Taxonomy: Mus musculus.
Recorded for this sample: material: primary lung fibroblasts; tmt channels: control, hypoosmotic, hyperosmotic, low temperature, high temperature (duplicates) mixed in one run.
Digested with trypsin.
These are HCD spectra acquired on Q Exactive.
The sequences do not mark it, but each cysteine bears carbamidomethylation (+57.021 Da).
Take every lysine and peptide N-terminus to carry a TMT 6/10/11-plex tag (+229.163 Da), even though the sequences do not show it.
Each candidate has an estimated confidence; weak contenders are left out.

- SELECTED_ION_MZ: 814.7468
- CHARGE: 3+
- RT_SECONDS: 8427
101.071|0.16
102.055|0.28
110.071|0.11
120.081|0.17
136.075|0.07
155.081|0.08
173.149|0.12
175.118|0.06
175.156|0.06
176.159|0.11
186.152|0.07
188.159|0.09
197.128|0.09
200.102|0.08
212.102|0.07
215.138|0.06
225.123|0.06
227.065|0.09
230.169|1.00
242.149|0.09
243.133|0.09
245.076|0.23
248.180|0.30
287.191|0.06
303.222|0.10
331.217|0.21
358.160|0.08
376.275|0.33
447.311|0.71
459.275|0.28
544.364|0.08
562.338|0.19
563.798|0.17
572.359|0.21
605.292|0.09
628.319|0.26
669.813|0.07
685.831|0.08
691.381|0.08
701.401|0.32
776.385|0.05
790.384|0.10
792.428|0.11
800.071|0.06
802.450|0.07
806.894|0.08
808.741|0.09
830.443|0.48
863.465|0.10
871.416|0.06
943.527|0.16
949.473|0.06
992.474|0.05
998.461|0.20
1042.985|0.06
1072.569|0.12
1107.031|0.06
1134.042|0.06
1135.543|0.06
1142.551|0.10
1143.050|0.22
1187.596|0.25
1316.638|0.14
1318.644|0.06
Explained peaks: -
Possible identities: not identified
Measured neutral mass: 2441.219 Da